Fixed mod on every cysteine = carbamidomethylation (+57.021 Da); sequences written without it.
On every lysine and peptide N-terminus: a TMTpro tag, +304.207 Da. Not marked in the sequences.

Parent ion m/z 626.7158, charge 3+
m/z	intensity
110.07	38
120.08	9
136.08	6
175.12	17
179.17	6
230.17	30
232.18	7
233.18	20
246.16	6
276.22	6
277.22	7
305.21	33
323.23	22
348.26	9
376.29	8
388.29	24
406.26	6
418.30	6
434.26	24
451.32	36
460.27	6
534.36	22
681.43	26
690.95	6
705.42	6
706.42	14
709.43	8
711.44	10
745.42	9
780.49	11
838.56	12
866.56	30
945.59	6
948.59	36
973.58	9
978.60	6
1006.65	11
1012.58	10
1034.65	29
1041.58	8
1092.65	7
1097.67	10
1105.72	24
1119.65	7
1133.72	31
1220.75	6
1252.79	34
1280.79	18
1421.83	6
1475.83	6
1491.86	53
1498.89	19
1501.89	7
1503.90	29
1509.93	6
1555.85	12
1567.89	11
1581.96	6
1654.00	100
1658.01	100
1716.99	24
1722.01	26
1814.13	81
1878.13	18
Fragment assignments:
imm(F)	120.08
tag ion	305.21
a1	406.26
b1	434.26
y1	451.32
y2-CH4SO	534.36
y3-CH4SO	681.43
y3	745.42
y4-CH4SO	780.49
a2	838.56
b2	866.56
y6-CH4SO	948.59
a4	1006.65
y6	1012.58
b4	1034.65
a5	1105.72
b5	1133.72
a6	1252.79
b6	1280.79
precursor	1878.13
Peptide: EKPAVFM(+15.99)K - 0.99
PTMs: oxidation on M7
Molecular formula: C68[13C]21H147N13[15N]6O21S
Theoretical neutral mass: 1877.1266 Da
Precursor mass error: -0.6 ppm
Backbone bonds with an ion: 6 of 7
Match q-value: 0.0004
Protein: non-specific serine/threonine protein kinase (LOC103055966, A0A9F2RC33)
Species: Python bivittatus
Precursor neutral mass: 1877.126 Da

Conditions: Sample species: Python bivittatus. Sample details: material: heart ventricle tissue; mixed: pooled feeding timepoints (TMT multiplex). The proteins underwent trypsin digestion. Instrument | Q Exactive HF-X. Multiply charged fragments may be listed at their singly charged m/z, since the data were charge-deconvoluted.